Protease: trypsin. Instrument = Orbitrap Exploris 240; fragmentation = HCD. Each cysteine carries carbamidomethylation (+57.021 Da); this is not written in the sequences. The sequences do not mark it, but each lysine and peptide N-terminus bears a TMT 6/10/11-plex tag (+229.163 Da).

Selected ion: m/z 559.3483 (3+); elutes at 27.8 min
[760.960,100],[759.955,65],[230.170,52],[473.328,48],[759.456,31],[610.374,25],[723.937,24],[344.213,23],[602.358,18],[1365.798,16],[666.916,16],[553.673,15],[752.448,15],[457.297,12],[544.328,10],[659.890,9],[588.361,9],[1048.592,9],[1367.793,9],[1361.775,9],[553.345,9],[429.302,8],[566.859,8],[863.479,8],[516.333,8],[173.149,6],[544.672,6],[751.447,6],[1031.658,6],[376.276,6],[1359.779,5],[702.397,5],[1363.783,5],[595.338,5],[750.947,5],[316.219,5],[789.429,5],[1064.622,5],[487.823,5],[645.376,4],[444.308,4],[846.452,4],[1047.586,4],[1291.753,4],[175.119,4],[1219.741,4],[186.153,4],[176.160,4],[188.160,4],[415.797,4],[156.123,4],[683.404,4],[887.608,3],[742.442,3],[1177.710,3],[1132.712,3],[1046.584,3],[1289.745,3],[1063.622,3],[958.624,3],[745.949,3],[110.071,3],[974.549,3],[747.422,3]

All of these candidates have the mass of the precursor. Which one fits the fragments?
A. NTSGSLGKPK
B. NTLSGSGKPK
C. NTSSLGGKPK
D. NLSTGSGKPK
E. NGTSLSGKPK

D; NLSTGSGKPK. Matched b and y ions by option: 10 for A, 15 for B, 10 for C, 21 for D and 12 for E.

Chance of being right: 99%
Labelled peaks:
tag ion	230.17
y2	473.33
y8++	610.37
b1	344.21
b8++	602.36
y9++	666.92
precursor-NH3+++	553.67
b2	457.30
b3	544.33
precursor-H2O+++	553.35
a2	429.30
y7++	566.86
y6++	516.33
y6	1031.66
y1	376.28
b5	702.40
a1	316.22
b6	789.43
y5++	487.82
b4	645.38
y4++	444.31
b7	846.45
y8	1219.74
y3++	415.80
y4	887.61
y7	1132.71